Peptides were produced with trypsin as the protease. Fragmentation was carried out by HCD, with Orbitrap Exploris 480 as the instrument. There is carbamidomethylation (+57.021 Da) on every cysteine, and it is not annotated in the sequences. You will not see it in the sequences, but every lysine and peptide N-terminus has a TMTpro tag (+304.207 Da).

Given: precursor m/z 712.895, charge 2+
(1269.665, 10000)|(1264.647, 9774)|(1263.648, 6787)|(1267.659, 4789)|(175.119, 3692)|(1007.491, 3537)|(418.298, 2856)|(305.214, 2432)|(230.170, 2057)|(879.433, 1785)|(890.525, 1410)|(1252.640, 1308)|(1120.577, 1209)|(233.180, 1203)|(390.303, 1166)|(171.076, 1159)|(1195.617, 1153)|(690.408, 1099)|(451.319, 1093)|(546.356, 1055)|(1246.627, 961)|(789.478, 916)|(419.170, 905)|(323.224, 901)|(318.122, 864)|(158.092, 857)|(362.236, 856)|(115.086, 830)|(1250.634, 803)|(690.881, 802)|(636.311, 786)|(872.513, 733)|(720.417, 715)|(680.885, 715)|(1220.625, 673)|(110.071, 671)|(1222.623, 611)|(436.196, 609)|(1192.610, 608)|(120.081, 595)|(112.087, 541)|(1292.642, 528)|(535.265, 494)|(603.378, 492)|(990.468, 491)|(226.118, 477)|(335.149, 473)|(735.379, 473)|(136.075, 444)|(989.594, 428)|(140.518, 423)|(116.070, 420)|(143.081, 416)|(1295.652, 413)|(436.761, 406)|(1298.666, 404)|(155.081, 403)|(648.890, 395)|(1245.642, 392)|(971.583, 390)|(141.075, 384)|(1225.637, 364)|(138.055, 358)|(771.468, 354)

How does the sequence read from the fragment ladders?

Precursor neutral mass is 1423.775 Da (m/z 712.895, charge state 2+).

The y ions, taken from the C-terminus, build up from water plus a proton (19.018):
y1 175.119: +156.101 = R
y2 335.149: +160.030 = C(+57.02)
y3 436.196: +101.047 = T
y4 535.265: +99.069 = V
y5 636.311: +101.046 = T
y6 735.379: +99.068 = V
y8 879.433: +144.054 = a gap that fits G + S (order open)
y9 1007.491: +128.058 = Q
Last y ion to whole peptide (MH+): 417.29 = L/I with the terminal +304.21

b ions, from the N-terminus, starting at a proton (1.007):
b1 418.298: +417.291 = L/I with the terminal +304.21
b2 546.356: +128.058 = Q
b3 603.378: +57.022 = G
b4 690.408: +87.030 = S
b5 789.478: +99.070 = V
b6 890.525: +101.047 = T
b7 989.594: +99.069 = V
Last b -> MH+ - H2O (whole peptide): 417.18 = unidentified residues

Matched peptide: LQGSVTVTCR. Calculated mass: 1423.778 Da. The ladders do not distinguish L from I.

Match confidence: 0.99
Annotation:
  175.119 y(1)
  335.149 y(2)
  436.196 y(3)
  535.265 y(4)
  636.311 y(5)
  735.379 y(6)
  879.433 y(8)
  1007.491 y(9)
  418.298 b(1)
  546.356 b(2)
  603.378 b(3)
  690.408 b(4)
  789.478 b(5)
  890.525 b(6)
  989.594 b(7)
  158.092 y(1)-NH3
  318.122 y(2)-NH3
  419.170 y(3)-NH3
  990.468 y(9)-NH3
  771.468 b(5)-H2O
  872.513 b(6)-H2O
  971.583 b(7)-H2O
  390.303 a(1)
  112.087 immonium R-NH3
  305.214 intact tag